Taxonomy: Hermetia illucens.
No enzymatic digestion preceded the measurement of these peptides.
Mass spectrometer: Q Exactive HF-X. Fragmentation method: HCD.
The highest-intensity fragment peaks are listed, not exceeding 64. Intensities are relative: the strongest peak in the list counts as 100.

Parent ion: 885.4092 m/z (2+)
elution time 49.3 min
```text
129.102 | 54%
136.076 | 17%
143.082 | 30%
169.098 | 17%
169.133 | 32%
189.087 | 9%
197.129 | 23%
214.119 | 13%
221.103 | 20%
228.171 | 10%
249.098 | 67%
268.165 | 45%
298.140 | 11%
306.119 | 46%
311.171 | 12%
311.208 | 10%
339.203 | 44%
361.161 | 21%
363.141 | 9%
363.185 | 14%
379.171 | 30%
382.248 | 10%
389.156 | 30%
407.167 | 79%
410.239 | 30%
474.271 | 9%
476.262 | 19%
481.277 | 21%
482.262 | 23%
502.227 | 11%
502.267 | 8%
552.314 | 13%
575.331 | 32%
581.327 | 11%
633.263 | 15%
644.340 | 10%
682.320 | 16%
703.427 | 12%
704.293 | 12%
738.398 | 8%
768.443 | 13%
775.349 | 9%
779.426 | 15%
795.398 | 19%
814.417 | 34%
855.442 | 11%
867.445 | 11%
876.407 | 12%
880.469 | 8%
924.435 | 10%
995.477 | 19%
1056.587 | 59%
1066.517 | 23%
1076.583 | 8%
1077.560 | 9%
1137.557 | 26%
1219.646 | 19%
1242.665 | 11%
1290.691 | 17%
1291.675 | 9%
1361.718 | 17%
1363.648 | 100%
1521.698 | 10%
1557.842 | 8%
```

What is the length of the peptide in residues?
17 residues long.

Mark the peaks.
1363.648 y13+ | 407.167 b4+ | 249.098 b2+ | 306.119 b3+ | 379.171 b8-H2O++ | 389.156 b4-H2O+ | 1137.557 y11+ | 1066.517 y10+ | 221.103 a2+ | 795.398 y7+ | 995.477 y9+ | 682.320 y6+ | 633.263 b6+ | 704.293 b7+ | 876.407 precursor-H2O++ | 298.140 PEA internal | 924.435 y8+

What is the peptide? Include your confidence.
[-17.0265]-QHGTPEAAAEIRSFASD
Probability: 99%
Apparently also in the isolation window: AAAPVAAYPGHAIVKTSF, 2+, precursor 885.98. Ions: 143.082 b2+ | 214.119 b3+ | 311.171 b4+ | 410.239 b5+ | 481.277 b6+ | 482.262 y4+ | 552.314 b7+ | 581.327 y5+ | 1056.587 y10+ | 1219.646 y11+ | 1290.691 y12+ | 1361.718 y13+ | 1557.842 y15+